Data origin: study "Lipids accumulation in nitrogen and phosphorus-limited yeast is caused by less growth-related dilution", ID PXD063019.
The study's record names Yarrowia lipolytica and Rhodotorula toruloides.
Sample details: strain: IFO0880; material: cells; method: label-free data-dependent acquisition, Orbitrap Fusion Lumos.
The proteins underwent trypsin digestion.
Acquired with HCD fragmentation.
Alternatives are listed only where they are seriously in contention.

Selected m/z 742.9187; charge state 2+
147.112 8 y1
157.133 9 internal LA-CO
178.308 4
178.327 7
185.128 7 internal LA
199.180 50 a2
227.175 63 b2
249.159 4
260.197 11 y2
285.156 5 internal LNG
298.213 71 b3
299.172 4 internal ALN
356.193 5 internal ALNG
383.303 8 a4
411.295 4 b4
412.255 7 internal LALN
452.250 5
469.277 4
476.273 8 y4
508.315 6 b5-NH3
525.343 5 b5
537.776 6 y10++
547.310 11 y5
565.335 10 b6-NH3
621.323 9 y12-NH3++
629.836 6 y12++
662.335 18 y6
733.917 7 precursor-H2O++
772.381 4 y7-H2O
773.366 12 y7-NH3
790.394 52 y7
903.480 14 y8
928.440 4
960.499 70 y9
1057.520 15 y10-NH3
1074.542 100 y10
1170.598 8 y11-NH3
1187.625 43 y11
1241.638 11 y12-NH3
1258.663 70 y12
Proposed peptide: LLALNGIQDASEIK (prob. 0.99)
Chemical formula: C65H113N17O22 | Calculated monoisotopic mass: 1483.8246 Da | Mass error: -1.2 ppm | Share of listed intensity explained: 96% | Backbone bonds with an ion: 11 of 13 | Stretches of unproven order: S11-E12